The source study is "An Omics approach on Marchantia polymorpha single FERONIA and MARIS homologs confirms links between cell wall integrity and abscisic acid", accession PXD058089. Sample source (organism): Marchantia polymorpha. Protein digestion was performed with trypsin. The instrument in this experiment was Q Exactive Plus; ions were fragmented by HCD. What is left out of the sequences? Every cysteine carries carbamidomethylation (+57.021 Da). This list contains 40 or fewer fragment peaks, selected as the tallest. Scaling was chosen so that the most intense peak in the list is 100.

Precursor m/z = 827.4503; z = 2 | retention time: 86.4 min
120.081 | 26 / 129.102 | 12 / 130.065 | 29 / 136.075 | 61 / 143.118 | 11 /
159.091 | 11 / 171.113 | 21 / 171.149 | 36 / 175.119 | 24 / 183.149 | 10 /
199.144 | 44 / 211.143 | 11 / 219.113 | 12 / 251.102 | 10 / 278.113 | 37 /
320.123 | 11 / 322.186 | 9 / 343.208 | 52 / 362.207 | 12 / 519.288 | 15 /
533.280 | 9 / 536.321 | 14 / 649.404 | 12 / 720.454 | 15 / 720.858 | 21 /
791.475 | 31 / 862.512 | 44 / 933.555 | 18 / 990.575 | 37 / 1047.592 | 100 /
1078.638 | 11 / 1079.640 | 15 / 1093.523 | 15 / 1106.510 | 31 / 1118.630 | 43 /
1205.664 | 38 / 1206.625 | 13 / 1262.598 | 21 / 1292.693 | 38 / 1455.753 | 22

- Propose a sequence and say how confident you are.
  VVYSSAGGAAAALTLFR (0.99)

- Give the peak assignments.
  1047.592,y11
136.075,immonium Y
199.144,b2
862.512,y8
1118.630,y12
1205.664,y13
1292.693,y14
990.575,y10
171.149,a2
791.475,y7
120.081,immonium F
175.119,y1
1455.753,y15
933.555,y9
519.288,y4-NH3
536.321,y4
362.207,b3
649.404,y5
251.102,int YS
322.186,y2

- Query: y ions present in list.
  y1, y2, y4, y5, y7, y8, y9, y10, y11, y12, y13, y14 and y15.

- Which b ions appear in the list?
  b2 and b3.